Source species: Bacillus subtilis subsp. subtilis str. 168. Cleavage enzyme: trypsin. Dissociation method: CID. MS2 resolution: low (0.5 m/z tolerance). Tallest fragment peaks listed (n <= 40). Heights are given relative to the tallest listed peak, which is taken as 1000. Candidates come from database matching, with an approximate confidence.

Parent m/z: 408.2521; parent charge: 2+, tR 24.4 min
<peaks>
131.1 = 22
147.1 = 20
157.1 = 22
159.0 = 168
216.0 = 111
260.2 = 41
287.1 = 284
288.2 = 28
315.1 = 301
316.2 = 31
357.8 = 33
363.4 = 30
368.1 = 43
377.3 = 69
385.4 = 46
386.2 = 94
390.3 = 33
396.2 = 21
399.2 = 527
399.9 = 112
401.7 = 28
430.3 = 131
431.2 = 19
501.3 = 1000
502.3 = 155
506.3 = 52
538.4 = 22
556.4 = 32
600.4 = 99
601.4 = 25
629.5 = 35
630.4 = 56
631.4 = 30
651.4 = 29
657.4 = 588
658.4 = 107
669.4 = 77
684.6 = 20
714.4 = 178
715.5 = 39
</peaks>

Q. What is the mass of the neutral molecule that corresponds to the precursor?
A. 814.490 Da; that is (m/z − 1.00728) times 2.

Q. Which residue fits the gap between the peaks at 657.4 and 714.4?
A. For a gap of 57.0, the match is glycine (G), with residue mass 57.0.

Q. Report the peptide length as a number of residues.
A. 9 residues in total.

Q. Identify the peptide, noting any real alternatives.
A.
1. TGGVAGLLK: secure, 99%

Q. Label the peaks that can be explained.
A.
  131.1 a2
  147.1 y1
  159.0 b2
  216.0 b3
  260.2 y2
  287.1 a4
  315.1 b4
  357.8 y8^2
  368.1 b5-18
  386.2 b5
  399.2 precursor-18^2
  430.3 y4
  431.2 y4 iso1
  501.3 y5
  502.3 y5 iso1
  556.4 b7
  600.4 y6
  601.4 y6 iso1
  651.4 b8-18
  657.4 y7
  658.4 y7 iso1
  669.4 b8
  714.4 y8
  715.5 y8 iso1